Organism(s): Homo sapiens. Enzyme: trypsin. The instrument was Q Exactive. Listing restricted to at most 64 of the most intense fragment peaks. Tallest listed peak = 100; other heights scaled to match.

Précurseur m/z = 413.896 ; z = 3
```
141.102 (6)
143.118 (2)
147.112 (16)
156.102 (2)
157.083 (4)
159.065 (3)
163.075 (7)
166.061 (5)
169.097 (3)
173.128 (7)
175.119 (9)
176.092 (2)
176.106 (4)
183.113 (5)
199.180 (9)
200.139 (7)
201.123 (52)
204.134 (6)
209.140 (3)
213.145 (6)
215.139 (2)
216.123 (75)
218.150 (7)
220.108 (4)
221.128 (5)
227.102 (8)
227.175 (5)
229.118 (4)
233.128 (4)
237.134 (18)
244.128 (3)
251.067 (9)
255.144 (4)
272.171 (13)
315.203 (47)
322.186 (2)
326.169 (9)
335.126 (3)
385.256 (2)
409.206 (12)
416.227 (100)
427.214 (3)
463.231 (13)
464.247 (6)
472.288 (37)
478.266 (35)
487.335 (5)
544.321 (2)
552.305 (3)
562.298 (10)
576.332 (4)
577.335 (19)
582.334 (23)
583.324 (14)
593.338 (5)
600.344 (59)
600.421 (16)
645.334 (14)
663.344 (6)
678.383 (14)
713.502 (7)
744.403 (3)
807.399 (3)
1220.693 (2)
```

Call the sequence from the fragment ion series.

The precursor ion (m/z 413.896, charge 3+) has a neutral mass of 1238.666 Da.

y ladder (C-terminus first), start = water + proton (19.018):
y1 147.112: +128.094 = K
y2 218.150: +71.038 = A
y3 315.203: +97.053 = P
y4 478.266: +163.063 = Y
y5 577.335: +99.069 = V
y6 678.383: +101.048 = T
MH+ exceeds the last y ion by 561.29, corresponding to an unread stretch

Start at 1.007 (a proton) and follow the b series from the N-terminus:
b2 237.134: +236.127 = a gap that could be H + V
b4 463.231: +226.097 = a gap that could be E + P
b5 562.298: +99.067 = V
b6 663.344: +101.046 = T

From these steps alone: {236.127}{226.097}VTVYPAK.

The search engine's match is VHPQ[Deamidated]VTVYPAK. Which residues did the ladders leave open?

236.127: VH, 236.127 by calculation
226.097: PQ[Deamidated], 226.095 by calculation
Its calculated mass is 1238.666 Da, and the precursor gives 1238.666.

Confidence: confident
Ion assignments:
- y(1), 147.112
- y(2)-H2O, 200.139
- y(2)-NH3, 201.123
- a(2), 209.140
- y(2), 218.150
- b(2), 237.134
- y(3), 315.203
- int(PQ[Deamidated]V), 326.169
- b(4), 463.231
- y(4), 478.266
- b(5), 562.298
- y(5), 577.335
- b(6)-H2O, 645.334
- b(6), 663.344
- y(6), 678.383
- b(7)-H2O, 744.403